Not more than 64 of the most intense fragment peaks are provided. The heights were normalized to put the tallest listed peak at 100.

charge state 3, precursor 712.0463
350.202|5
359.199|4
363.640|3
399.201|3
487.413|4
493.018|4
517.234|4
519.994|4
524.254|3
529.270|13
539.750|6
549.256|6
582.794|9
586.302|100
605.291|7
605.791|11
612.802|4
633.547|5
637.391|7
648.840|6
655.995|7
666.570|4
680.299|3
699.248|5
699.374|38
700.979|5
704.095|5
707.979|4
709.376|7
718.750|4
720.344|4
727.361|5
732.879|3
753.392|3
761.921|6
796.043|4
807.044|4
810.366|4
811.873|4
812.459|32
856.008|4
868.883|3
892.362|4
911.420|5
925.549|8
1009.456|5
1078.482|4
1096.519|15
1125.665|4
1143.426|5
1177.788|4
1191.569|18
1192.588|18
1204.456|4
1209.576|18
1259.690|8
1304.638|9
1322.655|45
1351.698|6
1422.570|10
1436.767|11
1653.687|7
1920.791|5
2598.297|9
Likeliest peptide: TSTYRDWVSLLILGPQER
Posterior probability: 90%
Other possibilities: none
PTMs: none
Calculated monoisotopic mass: 2133.1219 Da
Bond coverage: 7 of 17
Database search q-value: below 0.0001
Protein match: V-set and immunoglobulin domain-containing protein 10-like (VSIG10L, Q86VR7)
Location: 714-731
Organism: Homo sapiens
Measured neutral mass: 2133.117 Da
What each peak is: 529.27 [y4] | 586.30 [y5] | 699.37 [y6] | 812.46 [y7] | 925.55 [y8] | 1125.67 [y10] | 1009.46 [b8] | 1096.52 [b9] | 1209.58 [b10] | 605.29 [b10++] | 1322.66 [b11] | 1078.48 [b9-H2O] | 539.75 [b9-H2O++] | 1191.57 [b10-H2O] | 1304.64 [b11-H2O] | 709.38 [b12-H2O++]

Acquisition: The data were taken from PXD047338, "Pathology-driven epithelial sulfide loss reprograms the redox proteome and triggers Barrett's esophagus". Biological source: Homo sapiens. Sample details: material: esophageal biopsy. Protease: trypsin. Measured on timsTOF Pro 2.